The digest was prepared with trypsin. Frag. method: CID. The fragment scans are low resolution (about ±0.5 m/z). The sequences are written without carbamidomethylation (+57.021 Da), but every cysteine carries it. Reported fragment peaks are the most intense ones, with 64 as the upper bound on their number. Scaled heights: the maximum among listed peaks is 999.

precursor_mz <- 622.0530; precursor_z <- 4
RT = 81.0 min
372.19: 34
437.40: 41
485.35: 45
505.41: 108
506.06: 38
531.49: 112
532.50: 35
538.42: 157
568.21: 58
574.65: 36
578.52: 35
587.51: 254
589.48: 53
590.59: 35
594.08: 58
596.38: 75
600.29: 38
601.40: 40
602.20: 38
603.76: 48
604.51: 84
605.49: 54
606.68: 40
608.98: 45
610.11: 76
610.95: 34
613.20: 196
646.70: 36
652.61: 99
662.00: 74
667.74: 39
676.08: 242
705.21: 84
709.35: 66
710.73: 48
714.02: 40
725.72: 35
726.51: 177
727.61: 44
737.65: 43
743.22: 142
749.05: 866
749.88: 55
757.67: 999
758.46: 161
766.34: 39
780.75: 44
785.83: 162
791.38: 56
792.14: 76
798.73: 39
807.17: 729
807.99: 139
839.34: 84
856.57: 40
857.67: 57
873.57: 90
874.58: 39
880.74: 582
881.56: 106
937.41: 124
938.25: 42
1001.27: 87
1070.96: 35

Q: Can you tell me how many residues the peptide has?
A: Peptide length = 21 residues.

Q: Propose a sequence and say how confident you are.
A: LQNEQIFVYVCHGNHDPLSSK (near certain)

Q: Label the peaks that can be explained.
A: b4 at 485.35; y13 3+ at 505.41; y5 at 531.49; y5 isotope at 532.50; y15 3+ at 587.51; b5-NH3 at 596.38; b5 at 613.20; b16 3+ at 652.61; y12 2+ at 676.08; b6 at 726.51; b6 isotope at 727.61; y19 3+ at 749.05; y13 2+ at 757.67; y14 2+ at 807.17; b7-NH3 at 856.57; b7 at 873.57; b7 isotope at 874.58; y15 2+ at 880.74; y16 2+ or y9-NH3 at 937.41; y17 2+ at 1001.27

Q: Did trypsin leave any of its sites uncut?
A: None present.

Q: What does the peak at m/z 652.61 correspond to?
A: m/z 652.61 is labelled b16 3+, which refers to the first 16 residues (LQNEQIFVYVCHGNHD), charge 3+.